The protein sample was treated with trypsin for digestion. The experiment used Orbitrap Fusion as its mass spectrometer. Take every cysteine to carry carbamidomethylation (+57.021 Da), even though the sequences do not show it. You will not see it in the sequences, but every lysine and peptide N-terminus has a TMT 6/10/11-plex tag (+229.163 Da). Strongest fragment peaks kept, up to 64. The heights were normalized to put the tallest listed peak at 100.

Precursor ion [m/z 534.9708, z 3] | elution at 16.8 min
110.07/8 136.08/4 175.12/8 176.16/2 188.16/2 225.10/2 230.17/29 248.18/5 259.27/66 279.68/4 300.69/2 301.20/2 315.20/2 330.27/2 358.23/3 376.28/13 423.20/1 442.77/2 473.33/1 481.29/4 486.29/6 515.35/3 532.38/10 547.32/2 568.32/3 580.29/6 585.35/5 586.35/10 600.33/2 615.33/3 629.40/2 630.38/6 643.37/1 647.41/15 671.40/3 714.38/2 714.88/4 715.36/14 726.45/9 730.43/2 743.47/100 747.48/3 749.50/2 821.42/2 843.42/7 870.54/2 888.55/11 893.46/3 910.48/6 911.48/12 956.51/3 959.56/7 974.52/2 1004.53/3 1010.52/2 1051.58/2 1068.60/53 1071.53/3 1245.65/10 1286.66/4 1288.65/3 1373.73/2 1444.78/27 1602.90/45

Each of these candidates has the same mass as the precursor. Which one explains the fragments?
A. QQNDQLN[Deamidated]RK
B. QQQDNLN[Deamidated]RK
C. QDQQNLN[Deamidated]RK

Pick A, QQNDQLN[Deamidated]RK.

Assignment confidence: 99%
Peak assignments:
376.28,y1
532.38,y2
647.41,y3
888.55,y5
358.23,b1
486.29,b2
600.33,b3
715.36,b4
843.42,b5
956.51,b6
1071.53,b7
515.35,y2-NH3
629.40,y3-H2O
630.38,y3-NH3
743.47,y4-NH3
1602.90,parent
230.17,intact tag